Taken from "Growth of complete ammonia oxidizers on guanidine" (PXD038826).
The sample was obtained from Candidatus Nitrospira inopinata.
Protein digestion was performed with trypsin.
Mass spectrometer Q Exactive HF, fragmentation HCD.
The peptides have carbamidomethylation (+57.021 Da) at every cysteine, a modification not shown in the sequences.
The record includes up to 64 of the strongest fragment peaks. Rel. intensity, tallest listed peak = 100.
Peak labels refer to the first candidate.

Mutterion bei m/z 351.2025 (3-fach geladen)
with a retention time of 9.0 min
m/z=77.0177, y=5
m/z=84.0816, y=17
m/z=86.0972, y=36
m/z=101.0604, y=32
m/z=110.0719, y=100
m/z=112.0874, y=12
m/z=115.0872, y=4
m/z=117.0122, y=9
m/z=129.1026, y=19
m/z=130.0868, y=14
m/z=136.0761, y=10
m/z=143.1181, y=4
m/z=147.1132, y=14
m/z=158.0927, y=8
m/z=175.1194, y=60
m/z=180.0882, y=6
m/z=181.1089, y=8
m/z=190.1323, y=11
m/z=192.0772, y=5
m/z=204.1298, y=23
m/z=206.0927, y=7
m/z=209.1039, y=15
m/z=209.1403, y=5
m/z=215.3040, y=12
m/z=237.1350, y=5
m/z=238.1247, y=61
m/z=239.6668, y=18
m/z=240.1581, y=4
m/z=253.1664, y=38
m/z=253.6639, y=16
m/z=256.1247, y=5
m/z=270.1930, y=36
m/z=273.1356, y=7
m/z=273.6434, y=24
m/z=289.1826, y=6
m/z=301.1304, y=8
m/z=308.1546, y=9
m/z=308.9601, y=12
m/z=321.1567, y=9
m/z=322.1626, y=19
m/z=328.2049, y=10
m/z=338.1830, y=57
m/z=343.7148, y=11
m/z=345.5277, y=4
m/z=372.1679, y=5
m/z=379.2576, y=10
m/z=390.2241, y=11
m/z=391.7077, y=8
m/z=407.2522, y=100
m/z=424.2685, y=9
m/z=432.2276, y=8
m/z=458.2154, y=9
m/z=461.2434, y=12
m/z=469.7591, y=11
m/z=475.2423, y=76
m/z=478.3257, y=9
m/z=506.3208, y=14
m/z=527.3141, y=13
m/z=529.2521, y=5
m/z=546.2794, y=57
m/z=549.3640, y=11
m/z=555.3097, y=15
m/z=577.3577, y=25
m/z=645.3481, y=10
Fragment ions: 110.0719 is imm. H | 407.2522 is b3 | 475.2423 is y3 | 238.1247 is y3²⁺ | 175.1194 is y1 | 546.2794 is y4 | 338.1830 is y2 | 253.1664 is b2-NH3 | 270.1930 is b2 | 86.0972 is imm. L/I | 577.3577 is b5 | 273.6434 is y4²⁺ | 204.1298 is b3²⁺ | 253.6639 is b4²⁺ | 209.1039 is internal AH | 506.3208 is b4 | 461.2434 is y7-NH3²⁺ | 112.0874 is imm. R-NH3 | 390.2241 is b3-NH3 | 549.3640 is a5 | 469.7591 is y7²⁺ | 136.0761 is imm. Y | 645.3481 is y5 | 379.2576 is a3 | 478.3257 is a4 | 321.1567 is y2-NH3 | 458.2154 is y3-NH3 | 391.7077 is y6²⁺ | 158.0927 is y1-NH3 | 301.1304 is internal HY | 181.1089 is internal AH-CO | 273.1356 is internal HY-CO | 289.1826 is b5²⁺ | 372.1679 is internal AHY | 209.1403 is internal HV-CO | 529.2521 is y4-NH3 | 237.1350 is internal HV | 345.5277 is precursor-NH3³⁺
Peptide candidates:
1. IRHVAHYR (almost certain, 99%)
Modified residues: none; Formula: C47H74N18O10; Theoretical neutral mass: 1050.5835 Da; Precursor error: +2.0 ppm; Bond coverage: 7 of 7; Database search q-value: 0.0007; From protein: Glutamine--tRNA ligase (glnS, A0A0S4KQM0); Neutral mass: 1050.586 Da; Order not fixed by the main ion series: none